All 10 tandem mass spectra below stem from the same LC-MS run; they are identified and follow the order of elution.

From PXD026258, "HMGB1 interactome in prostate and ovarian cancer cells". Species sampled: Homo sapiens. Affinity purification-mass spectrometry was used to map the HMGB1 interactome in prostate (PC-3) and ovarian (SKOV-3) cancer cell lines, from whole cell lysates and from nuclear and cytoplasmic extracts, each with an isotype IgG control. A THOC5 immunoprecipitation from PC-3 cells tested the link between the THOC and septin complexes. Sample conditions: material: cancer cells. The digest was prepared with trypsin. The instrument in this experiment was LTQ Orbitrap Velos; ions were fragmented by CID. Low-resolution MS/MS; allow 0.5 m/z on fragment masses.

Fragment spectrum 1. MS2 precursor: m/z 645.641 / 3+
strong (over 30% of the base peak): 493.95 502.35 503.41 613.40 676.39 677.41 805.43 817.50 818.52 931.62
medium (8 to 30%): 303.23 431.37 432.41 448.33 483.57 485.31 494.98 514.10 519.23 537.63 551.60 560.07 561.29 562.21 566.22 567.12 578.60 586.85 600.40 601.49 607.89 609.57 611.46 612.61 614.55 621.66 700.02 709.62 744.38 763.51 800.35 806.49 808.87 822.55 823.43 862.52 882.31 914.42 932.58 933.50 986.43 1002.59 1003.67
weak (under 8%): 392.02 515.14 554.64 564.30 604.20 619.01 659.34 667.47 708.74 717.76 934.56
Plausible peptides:
1. RQFEDEKANWEAQQR [almost certain, 99%]
Intensity explained: 62% | Protein's organism: Homo sapiens
Assigned peaks: 303.23 = y(2); 431.37 = y(3); 485.31 = y(4)-NH3; 493.95 = b(8)-H2O++; 502.35 = y(4); 503.41 = y(4) isotope; 560.07 = b(9)++; 566.22 = y(9)++; 613.40 = y(5)-H2O; 614.55 = y(5)-H2O isotope; 659.34 = b(5)-NH3; 676.39 = b(5); 677.41 = b(5) isotope; 717.76 = b(11)++; 805.43 = b(6); 806.49 = b(6) isotope; 817.50 = y(6); 818.52 = y(6) isotope; 931.62 = y(7); 932.58 = y(7) isotope; 933.50 = b(7); 934.56 = b(7) isotope; 1002.59 = y(8); 1003.67 = y(8) isotope

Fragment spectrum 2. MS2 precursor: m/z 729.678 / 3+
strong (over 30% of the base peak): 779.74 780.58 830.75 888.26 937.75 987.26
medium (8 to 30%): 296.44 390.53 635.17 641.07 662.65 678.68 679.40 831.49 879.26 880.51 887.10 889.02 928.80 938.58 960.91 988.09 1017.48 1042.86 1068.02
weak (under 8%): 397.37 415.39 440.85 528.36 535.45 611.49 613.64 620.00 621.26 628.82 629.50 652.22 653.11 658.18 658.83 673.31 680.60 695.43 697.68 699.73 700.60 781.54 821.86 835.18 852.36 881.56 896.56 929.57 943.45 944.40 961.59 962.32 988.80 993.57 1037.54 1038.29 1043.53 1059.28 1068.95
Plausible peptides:
1. LTVVDTPGYGDAINCRDCFK [highly likely, 90%]
Protein's organism: Homo sapiens
Assigned peaks: 528.36 = b(5); 621.26 = y(11)++; 629.50 = b(6); 779.74 = y(14)++; 830.75 = y(15)++; 887.10 = b(17)-H2O++; 888.26 = y(16)++; 937.75 = y(17)++; 987.26 = y(18)++; 1037.54 = y(19)++

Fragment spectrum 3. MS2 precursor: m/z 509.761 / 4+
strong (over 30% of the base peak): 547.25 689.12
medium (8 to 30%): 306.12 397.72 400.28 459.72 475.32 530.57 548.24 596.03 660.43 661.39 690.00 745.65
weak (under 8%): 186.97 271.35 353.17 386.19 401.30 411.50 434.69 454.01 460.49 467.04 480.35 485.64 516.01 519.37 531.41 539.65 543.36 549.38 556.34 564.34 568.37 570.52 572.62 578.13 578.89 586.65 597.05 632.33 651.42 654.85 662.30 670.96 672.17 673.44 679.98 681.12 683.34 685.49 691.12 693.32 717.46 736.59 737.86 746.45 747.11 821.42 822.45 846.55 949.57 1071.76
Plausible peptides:
1. MKAFIRCVGAELGLDCPGR [highly likely, 90%]
Protein's organism: Homo sapiens
Assigned peaks: 459.72 = b(13)+++; 475.32 = b(8)++; 480.35 = y(9)++; 516.01 = y(10)++; 530.57 = b(10)-H2O++; 547.25 = y(5); 548.24 = y(5) isotope; 660.43 = y(6) or b(12)++; 689.12 = b(13)++; 717.46 = y(7); 745.65 = b(14)++

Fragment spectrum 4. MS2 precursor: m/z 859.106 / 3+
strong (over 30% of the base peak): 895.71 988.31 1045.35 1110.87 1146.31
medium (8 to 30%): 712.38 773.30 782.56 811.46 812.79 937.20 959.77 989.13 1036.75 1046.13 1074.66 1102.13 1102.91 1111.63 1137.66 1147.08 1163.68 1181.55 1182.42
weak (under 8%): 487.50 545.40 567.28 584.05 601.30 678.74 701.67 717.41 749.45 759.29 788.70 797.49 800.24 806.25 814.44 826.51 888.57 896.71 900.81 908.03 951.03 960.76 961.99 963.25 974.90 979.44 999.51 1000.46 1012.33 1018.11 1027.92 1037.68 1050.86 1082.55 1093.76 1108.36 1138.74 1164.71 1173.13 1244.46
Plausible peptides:
1. VNAAMNGQLPFAVVGSMDEVKVGNK [highly likely, 90%]
Intensity explained: 50% | Protein's organism: Homo sapiens
Assigned peaks: 545.40 = y(5); 601.30 = b(6); 773.30 = y(7); 888.57 = y(8); 895.71 = y(17)++; 959.77 = y(18)++; 988.31 = y(19)++; 1045.35 = y(20)++; 1110.87 = y(21)++; 1146.31 = y(22)++; 1163.68 = y(11); 1164.71 = y(11) isotope; 1181.55 = y(23)++

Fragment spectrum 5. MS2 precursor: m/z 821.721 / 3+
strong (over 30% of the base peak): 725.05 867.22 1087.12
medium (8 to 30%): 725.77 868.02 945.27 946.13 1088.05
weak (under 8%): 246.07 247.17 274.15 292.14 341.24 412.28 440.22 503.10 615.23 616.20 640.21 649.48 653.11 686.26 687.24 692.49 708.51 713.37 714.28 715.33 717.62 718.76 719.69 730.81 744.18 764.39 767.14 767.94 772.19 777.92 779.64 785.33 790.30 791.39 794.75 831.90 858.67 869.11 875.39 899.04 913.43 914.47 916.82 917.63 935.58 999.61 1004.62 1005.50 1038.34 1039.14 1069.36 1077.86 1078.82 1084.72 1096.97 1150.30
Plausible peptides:
1. QYPWGVAEVENGEHCDFTILR [highly likely, 90%]
Protein's organism: Homo sapiens
Assigned peaks: 274.15 = b(2)-H2O; 292.14 = b(2); 615.23 = b(5)-NH3; 653.11 = y(11)++; 708.51 = y(12)-H2O++; 714.28 = b(6)-NH3; 715.33 = b(6)-NH3 isotope; 725.05 = y(19)+++; 767.14 = y(13)++; 867.22 = y(15)++ or y(7); 899.04 = b(16)-H2O++; 945.27 = y(17)++

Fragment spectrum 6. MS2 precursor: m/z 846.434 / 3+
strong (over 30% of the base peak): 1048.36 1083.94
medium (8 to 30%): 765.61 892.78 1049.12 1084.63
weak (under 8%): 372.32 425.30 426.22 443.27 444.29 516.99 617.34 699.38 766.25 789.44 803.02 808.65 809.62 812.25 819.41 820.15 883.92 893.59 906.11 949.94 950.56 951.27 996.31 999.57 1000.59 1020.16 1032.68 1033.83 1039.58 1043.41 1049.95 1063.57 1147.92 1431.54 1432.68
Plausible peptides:
1. NEKAPVDFGYVGIDSILEQMRR [highly likely, 90%]
Intensity explained: 67% | Protein's organism: Homo sapiens
Assigned peaks: 426.22 = b(4)-NH3; 443.27 = b(4); 516.99 = y(8)++; 699.38 = y(18)+++; 765.61 = y(20)+++; 892.78 = y(15)++; 949.94 = y(16)++; 1032.68 = y(8); 1033.83 = y(8) isotope; 1048.36 = y(18)++; 1083.94 = y(19)++

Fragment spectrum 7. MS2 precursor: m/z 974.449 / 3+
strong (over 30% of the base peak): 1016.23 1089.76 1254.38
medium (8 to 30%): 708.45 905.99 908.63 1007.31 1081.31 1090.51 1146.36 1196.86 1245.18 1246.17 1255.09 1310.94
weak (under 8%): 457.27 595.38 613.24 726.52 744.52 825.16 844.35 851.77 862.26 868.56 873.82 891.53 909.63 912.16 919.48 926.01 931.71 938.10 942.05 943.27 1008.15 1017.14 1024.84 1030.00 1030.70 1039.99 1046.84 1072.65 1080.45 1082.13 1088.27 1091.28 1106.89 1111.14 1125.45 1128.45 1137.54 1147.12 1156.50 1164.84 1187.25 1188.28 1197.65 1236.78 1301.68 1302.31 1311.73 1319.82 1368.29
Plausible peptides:
1. STLIDTLFNTNFEDYESSHFCPNVK [highly likely, 90%]
Protein's organism: Homo sapiens
Assigned peaks: 457.27 = y(4); 744.52 = b(7); 844.35 = y(7); 891.53 = b(8); 905.99 = y(23)-H2O+++; 908.63 = y(15)++; 1007.31 = y(17)-H2O++ or y(17)-NH3++; 1016.23 = y(17)++; 1089.76 = y(18)++; 1146.36 = y(19)++; 1196.86 = y(20)++; 1245.18 = y(21)-H2O++; 1254.38 = y(21)++; 1310.94 = y(22)++

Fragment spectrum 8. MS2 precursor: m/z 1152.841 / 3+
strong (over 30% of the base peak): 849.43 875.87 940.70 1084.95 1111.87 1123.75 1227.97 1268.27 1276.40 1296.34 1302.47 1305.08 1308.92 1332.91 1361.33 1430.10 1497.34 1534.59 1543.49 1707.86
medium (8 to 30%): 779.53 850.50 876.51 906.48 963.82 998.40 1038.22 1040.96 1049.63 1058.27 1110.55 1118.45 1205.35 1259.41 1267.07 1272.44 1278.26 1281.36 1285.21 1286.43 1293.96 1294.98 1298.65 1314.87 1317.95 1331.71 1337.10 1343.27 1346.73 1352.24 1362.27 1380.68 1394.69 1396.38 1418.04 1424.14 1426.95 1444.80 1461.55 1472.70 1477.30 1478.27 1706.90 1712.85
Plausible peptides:
1. SDMMSALGLGQEEDIESPWDSESISENFPQK [highly likely, 90%]
Intensity explained: 30% | Protein's organism: Homo sapiens
Assigned peaks: 849.43 = y(7); 850.50 = y(7) isotope; 875.87 = y(15)++; 906.48 = b(9); 940.70 = y(16)++; 1049.63 = y(9); 1276.40 = y(22)++; 1332.91 = y(23)++; 1361.33 = y(24)++; 1380.68 = y(12); 1418.04 = y(25)++; 1543.49 = b(28)++; 1706.90 = b(16)

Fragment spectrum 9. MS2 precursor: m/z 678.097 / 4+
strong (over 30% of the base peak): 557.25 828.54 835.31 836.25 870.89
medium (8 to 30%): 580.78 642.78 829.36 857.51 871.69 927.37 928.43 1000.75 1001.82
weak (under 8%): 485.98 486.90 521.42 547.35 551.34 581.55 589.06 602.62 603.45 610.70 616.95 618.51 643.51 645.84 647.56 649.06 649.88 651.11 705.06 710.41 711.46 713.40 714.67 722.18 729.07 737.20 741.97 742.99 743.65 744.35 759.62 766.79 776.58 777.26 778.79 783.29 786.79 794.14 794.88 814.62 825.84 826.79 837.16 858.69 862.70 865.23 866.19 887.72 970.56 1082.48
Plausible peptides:
1. VQCCLYFIAPSGHGLKPLDIEFMK [highly likely, 90%]
Protein's organism: Homo sapiens
Assigned peaks: 547.35 = b(5); 557.25 = y(15)+++; 580.78 = y(16)+++; 828.54 = y(22)+++; 835.31 = y(15)++; 857.51 = b(7); 858.69 = b(7) isotope; 870.89 = y(16)++ or y(23)+++; 927.37 = y(17)++; 970.56 = b(8); 1000.75 = y(18)++

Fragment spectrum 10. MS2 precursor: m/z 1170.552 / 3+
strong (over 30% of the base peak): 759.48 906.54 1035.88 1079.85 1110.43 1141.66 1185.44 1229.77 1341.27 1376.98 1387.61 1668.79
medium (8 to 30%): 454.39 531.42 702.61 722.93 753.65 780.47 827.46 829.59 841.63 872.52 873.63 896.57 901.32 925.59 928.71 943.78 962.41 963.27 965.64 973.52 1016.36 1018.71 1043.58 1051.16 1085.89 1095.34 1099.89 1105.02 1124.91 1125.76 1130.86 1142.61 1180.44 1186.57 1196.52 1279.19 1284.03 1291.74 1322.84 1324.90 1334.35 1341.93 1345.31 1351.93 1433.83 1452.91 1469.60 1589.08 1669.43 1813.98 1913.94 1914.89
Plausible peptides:
1. TPEVTCVVVDVSQDDPEVQFTWYINNEQVR [highly likely, 90%]
Assigned peaks: 531.42 = y(4); 759.48 = y(6); 829.59 = b(8); 872.52 = y(7); 873.63 = y(7) isotope; 928.71 = b(9); 962.41 = y(15)++; 1043.58 = b(10); 1229.77 = b(12); 1291.74 = y(21)++; 1322.84 = y(10); 1341.27 = y(22)++; 1813.98 = b(17)